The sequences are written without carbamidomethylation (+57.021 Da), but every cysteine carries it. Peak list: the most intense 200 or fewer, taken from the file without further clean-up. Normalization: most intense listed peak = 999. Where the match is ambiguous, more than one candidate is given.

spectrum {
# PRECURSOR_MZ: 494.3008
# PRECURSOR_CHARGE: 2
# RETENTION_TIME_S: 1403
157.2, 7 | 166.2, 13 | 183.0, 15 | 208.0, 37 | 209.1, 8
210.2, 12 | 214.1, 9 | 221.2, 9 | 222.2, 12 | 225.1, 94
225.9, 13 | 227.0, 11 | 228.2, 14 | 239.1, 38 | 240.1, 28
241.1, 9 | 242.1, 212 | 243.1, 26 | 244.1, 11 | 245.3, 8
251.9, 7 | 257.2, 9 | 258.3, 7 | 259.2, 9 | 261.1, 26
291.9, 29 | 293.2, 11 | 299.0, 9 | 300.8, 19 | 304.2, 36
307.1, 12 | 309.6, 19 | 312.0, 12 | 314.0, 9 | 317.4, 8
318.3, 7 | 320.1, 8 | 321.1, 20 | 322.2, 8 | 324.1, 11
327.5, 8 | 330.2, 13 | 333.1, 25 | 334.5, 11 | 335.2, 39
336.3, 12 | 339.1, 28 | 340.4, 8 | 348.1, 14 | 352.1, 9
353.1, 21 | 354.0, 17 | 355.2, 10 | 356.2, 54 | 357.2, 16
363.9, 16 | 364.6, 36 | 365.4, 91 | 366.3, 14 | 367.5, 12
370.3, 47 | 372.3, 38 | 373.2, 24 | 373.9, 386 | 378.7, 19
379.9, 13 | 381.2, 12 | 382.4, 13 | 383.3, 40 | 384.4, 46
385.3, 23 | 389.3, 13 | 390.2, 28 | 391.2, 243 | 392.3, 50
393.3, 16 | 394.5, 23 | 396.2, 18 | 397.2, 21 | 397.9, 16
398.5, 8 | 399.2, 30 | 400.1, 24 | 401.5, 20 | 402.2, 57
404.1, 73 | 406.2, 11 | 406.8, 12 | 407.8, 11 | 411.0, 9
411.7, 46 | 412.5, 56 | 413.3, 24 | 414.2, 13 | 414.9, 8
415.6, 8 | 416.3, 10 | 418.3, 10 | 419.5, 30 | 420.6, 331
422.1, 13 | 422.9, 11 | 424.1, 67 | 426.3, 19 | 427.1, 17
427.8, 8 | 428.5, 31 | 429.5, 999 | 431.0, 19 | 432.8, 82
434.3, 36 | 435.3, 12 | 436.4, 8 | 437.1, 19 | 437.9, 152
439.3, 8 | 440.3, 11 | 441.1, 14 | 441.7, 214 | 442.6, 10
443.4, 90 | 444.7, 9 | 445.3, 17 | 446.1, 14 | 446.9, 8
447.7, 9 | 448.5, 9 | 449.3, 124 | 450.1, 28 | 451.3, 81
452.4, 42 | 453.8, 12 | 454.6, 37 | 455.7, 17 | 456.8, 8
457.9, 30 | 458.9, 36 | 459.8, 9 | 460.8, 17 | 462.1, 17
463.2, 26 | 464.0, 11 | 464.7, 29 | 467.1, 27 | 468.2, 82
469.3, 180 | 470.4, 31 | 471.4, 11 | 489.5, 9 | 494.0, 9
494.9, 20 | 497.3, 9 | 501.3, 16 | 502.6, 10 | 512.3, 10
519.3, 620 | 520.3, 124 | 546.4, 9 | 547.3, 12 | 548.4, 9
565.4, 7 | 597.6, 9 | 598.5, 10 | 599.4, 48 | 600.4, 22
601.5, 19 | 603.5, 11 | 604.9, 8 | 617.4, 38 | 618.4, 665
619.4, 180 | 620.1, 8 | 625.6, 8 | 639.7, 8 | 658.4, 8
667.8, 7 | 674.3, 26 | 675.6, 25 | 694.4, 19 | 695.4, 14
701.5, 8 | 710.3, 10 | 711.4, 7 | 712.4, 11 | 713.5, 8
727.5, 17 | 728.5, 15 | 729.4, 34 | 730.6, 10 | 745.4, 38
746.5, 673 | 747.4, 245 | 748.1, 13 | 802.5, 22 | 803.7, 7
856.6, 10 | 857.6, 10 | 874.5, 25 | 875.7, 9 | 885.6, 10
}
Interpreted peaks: 304.2: y2 | 391.2: y3 | 519.3: y4 | 618.4: y5 | 746.5: y6 | 373.9: y6(2+) | 874.5: y7 | 437.9: y7(2+) | 242.1: b2 | 370.3: b3 | 469.3: b4 | 729.4: y6-17 | 225.1: b2-17 | 451.3: b4-18 | 392.3: y3 13C | 470.4: b4 13C | 520.3: y4 13C | 619.4: y5 13C | 730.6: y6-17 13C | 747.4: y6 13C | 875.7: y7 13C
Possible sequences:
#1 IQKVKSRE | 99%
Modifications: none
Formula: C42H78N14O13
Share of listed intensity explained: 45%
Cleavages seen: 6 of 7
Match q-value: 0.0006
Observed mass: 986.587 Da

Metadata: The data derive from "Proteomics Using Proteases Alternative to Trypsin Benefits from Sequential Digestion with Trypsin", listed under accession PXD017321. The biological material was derived from Schizosaccharomyces pombe OY26. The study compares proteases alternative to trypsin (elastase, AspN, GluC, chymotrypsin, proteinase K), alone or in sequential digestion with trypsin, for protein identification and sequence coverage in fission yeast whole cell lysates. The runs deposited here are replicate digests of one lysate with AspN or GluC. The sample: strain: oy26; material: whole cell lysate; extract: in-gel digest with GluC. Cleavage enzyme: Glu-C. The instrument in this experiment was LTQ Orbitrap Elite; ions were fragmented by CID. Low-resolution MS/MS; allow 0.5 m/z on fragment masses.